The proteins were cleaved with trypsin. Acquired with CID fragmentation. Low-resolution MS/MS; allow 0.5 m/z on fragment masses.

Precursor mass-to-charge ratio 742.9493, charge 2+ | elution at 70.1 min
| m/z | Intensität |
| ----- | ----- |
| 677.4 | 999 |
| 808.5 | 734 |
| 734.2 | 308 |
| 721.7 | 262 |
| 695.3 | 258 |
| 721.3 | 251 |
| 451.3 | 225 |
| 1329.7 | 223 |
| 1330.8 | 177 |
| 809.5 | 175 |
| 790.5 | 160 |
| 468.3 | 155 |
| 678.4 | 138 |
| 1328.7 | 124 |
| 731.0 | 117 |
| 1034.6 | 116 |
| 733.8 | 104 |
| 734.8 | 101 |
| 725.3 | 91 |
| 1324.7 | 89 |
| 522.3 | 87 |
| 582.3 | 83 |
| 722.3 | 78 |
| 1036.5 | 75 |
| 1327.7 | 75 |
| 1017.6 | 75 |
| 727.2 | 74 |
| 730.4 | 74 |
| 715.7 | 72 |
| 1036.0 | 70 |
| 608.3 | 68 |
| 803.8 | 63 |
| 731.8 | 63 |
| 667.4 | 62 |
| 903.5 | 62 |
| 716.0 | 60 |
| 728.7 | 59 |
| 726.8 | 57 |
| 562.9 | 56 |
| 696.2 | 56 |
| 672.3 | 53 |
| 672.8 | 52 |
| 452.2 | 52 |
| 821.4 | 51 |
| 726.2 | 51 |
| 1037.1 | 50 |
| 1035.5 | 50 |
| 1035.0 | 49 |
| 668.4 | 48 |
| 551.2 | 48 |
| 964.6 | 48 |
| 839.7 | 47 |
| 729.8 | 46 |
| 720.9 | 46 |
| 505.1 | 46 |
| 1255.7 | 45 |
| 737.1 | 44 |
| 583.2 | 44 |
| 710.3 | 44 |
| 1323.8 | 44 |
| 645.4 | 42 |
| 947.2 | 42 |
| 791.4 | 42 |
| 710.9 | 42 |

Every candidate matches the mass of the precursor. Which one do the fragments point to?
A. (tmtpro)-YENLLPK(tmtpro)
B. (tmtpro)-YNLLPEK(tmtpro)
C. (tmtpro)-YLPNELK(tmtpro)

B fits best.

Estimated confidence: very likely
Close rivals: (tmtpro)-YNILPEK(tmtpro) [long shot]
Ions assigned (first sequence): y1 +K(tmtpro) = 451.3; y3 +PE = 677.4; y4 +L = 790.5; y5 +L = 903.5; b1 +(tmtpro)-Y = 468.3; b2 +N = 582.3; b3 +L = 695.3; b4 +L = 808.5; b6 +PE = 1034.6; a3 = 667.4; parent-H2O^2+ = 734.2; y1 iso1 = 452.2; b3 iso1 = 696.2; b4 iso1 = 809.5